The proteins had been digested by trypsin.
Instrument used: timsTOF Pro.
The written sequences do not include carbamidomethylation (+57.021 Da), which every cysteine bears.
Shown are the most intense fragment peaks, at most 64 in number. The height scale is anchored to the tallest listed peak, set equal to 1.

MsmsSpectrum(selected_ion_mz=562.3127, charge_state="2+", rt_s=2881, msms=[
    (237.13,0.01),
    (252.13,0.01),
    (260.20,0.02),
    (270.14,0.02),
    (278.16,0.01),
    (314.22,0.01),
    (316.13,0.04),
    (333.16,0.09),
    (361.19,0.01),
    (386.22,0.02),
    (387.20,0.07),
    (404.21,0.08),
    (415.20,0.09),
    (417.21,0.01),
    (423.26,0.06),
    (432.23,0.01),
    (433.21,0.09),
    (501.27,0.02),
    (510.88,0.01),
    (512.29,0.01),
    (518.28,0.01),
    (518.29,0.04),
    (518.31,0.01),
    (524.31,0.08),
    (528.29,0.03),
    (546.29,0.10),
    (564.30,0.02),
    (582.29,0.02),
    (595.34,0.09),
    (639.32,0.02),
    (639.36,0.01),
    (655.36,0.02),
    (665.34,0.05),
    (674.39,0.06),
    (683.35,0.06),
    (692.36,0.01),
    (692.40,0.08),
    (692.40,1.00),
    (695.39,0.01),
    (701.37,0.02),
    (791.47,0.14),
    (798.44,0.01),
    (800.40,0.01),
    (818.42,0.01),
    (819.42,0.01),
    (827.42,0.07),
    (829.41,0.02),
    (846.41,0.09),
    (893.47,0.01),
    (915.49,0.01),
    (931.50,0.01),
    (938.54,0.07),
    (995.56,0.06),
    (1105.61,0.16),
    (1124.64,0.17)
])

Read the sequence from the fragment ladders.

The precursor ion (m/z 562.3127, charge 2+) has a neutral mass of 1122.611 Da.

The y series is read from the C-terminus and starts from water plus a proton (19.018):
y2 260.20: +241.18 = possibly K + L/I
y3 423.26: +163.06 = Y
y4 524.31: +101.05 = T
y5 595.34: +71.03 = A
y6 692.40: +97.06 = P
y7 791.47: +99.07 = V
y8 938.54: +147.07 = F
y9 995.56: +57.02 = G
What remains between the final y ion and the whole peptide (MH+)? 128.06 = Q

Reading from the N-terminal end, the b series starts at a proton (1.007):
b? 333.16: +332.15 = residues not identified by this step
b? 432.23: +99.07 = V
b? 701.37: +269.14 = residues not identified by this step
Final b -> MH+ less water: 404.24 = residues not identified by this step

Sequence with mass gaps: QGFVPATY[gap 241.18].

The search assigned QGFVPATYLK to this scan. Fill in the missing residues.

241.18: LK, 241.179 by calculation
Its calculated mass is 1122.607 Da, and the precursor gives 1122.611.

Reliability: secure
Assigned peaks:
ion	m/z
y2	260.20
int PAT	270.14
b3-17	316.13
b3	333.16
b4-17	415.20
y3	423.26
b4	432.23
int PATY	433.21
y4	524.31
int PATYL	546.29
b6-18	582.29
y5	595.34
y6-18	674.39
b7-18	683.35
y6	692.40
b7	701.37
y7	791.47
b8-18	846.41
y8	938.54
y9	995.56